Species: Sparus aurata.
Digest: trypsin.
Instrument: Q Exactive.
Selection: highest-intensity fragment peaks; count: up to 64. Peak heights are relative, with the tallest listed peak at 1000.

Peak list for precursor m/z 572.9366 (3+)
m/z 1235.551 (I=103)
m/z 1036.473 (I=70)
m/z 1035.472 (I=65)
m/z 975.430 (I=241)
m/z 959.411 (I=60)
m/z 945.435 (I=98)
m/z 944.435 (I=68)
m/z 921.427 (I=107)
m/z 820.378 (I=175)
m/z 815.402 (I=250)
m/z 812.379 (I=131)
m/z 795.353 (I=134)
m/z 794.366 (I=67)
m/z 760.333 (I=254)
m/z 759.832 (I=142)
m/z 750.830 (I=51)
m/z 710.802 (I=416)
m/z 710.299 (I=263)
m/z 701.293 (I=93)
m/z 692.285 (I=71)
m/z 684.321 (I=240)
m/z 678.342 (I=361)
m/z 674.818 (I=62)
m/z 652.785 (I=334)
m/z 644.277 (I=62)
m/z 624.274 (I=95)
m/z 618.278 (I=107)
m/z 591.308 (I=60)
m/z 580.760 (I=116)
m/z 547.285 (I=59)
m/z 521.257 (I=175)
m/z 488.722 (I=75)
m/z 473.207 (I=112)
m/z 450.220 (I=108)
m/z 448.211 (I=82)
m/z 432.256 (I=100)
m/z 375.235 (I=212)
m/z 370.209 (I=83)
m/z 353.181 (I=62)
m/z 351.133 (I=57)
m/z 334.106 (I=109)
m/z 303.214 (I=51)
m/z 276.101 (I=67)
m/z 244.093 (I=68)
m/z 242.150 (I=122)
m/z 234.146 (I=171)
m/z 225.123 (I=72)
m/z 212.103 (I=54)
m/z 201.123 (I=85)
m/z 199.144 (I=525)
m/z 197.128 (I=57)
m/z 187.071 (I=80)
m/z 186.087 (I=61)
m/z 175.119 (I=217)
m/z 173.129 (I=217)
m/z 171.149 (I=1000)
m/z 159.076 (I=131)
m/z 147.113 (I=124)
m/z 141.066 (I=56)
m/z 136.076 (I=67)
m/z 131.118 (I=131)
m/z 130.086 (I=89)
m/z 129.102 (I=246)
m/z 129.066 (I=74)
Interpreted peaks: a2 = 171.15; b2 = 199.14; y13 2+ M+1 = 710.80; y6 = 678.34; y12 2+ = 652.79; y13 2+ = 710.30; y14 2+ M+1 = 760.33; y7 = 815.40; y8 = 975.43; y1 = 175.12; int(TV-CO) = 173.13; y3 = 375.24; y14 2+ = 759.83; y10 2+ = 580.76; y11 2+ = 624.27; y13-H2O 2+ = 701.29; int(TV) = 201.12; y12-NH3 2+ = 644.28; int(GQ) = 186.09; y5 = 591.31; y14-H2O 2+ = 750.83
Peptide: VVVDGSGQC[Carbamidomethyl]HSTDTVR
Confidence: confident
Could also be: none found
Explained intensity: 54%; Bond coverage: 11 of 15; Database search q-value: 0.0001; Protein: E3 ubiquitin-protein ligase (SMURF2, A0A671TZC0); Position in protein: 39-54